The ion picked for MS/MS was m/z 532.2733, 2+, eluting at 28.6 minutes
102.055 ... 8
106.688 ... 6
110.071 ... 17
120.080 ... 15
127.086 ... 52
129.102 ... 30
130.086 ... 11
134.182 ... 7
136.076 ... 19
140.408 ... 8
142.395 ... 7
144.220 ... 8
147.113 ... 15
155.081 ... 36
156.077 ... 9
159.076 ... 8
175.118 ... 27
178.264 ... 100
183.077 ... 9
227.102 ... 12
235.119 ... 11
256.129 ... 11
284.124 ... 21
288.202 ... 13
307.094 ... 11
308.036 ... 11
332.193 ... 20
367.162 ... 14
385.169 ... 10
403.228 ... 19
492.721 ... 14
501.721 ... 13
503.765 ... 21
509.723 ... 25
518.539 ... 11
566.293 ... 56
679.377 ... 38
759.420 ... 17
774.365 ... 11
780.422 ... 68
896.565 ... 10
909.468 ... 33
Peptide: GPETLYAGQK - very strong
Mods: none
Molecular formula: C47H74N12O16
Calculated mass: 1062.5346 Da
Protein match: Neurexin-3 (NRXN3, A0A096NSA8)
Protein positions: 750-759
Fragment matches: E immonium 102.06 | a2 127.09 | y1-H2O 129.10 | y1-NH3 130.09 | Y immonium 136.08 | y1 147.11 | b2 155.08 | PE internal 227.10 | a3 256.13 | b3 284.12 | y3 332.19 | b4-H2O 367.16 | b4 385.17 | y4 403.23 | y9++ 503.77 | y5 566.29 | y6 679.38 | y7 780.42 | y8 909.47

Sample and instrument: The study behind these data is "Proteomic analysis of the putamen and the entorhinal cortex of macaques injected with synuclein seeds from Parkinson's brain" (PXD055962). Conditions of this sample: organism: Papio (baboon). Protein digestion was performed with trypsin. Note that the data were acquired on Orbitrap Fusion Lumos with HCD fragmentation.